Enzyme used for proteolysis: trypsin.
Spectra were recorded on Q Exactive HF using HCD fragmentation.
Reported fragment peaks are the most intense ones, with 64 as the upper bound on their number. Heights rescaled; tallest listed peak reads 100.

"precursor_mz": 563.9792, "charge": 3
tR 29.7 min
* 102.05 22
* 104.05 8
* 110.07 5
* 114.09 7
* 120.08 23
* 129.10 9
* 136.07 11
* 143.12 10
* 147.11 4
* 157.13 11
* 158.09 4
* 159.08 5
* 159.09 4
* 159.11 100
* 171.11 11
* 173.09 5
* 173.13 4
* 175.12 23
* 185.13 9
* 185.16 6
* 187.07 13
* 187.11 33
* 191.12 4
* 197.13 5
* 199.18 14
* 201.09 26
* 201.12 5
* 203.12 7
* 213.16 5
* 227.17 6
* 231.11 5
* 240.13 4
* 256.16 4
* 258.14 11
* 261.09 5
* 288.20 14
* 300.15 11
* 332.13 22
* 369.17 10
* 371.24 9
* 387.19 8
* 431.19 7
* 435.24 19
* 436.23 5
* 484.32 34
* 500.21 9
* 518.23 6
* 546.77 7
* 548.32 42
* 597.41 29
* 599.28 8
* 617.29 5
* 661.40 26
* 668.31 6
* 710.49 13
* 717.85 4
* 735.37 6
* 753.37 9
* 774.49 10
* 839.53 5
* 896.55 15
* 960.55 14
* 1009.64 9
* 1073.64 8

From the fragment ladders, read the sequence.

The precursor m/z of 563.9792 at charge 3+ translates to a neutral mass of 1688.916 Da.

Series: y; read from: C-terminus; start: water plus a proton (19.018):
y1 175.12: +156.10 = R
y2 288.20: +113.08 = L/I
y3 435.24: +147.04 = M(+15.99)
y4 548.32: +113.08 = L/I
y5 661.40: +113.08 = L/I
y6 774.49: +113.09 = L/I
y? 960.55: +186.06 = a gap (could be W, or A + D, or E + G, in either order)
y? 1073.64: +113.09 = L/I
Last y -> MH+ (whole peptide): 616.28 = an open gap

b ladder, starting at 1.007 for a proton, read from the N-terminus:
b2 187.11: +186.10 = a gap (could be S + V, in either order)
b3 258.14: +71.03 = A
b4 387.19: +129.05 = E
b5 518.23: +131.04 = M
b6 617.29: +99.06 = V

Result: [186.10]AEMVL[186.06]LLLM(+15.99)LR, incomplete where a mass is shown. I and L are not distinguished.

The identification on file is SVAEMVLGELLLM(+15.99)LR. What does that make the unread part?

SV accounts for the 186.10 gap (calc. 186.100).
GE accounts for the 186.06 gap (calc. 186.064).
The peptide's calculated mass is 1688.921 Da.

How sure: high
Ions assigned: {"a2": 159.11, "y4": 548.32, "y4-CH4SO": 484.32, "b2": 187.11, "y5-CH4SO": 597.41, "y5": 661.40, "internal-AE": 201.09, "y1": 175.12, "immonium E": 102.05, "internal-AEM": 332.13, "y3": 435.24, "y8-CH4SO": 896.55, "y8": 960.55, "internal-LL-CO": 199.18, "y2": 288.20, "y6-CH4SO": 710.49, "internal-GE": 187.07, "b3": 258.14, "internal-VAE": 300.15, "internal-VA": 171.11, "y6": 774.49, "b4-H2O": 369.17, "internal-VA-CO": 143.12, "y3-CH4SO": 371.24, "b5-H2O": 500.21, "y9-CH4SO": 1009.64, "immonium M": 104.05, "b4": 387.19, "y9": 1073.64, "b6-H2O": 599.28, "internal-MV-CO": 203.12, "internal-VAEM": 431.19, "b5": 518.23, "internal-VL-CO": 185.16, "internal-LL": 227.17, "b6": 617.29, "internal-AE-CO": 173.09, "internal-EM": 261.09, "internal-GE-CO": 159.08, "internal-VL": 213.16, "y7-CH4SO": 839.53, "internal-MV": 231.11, "b3-H2O": 240.13, "y1-NH3": 158.09}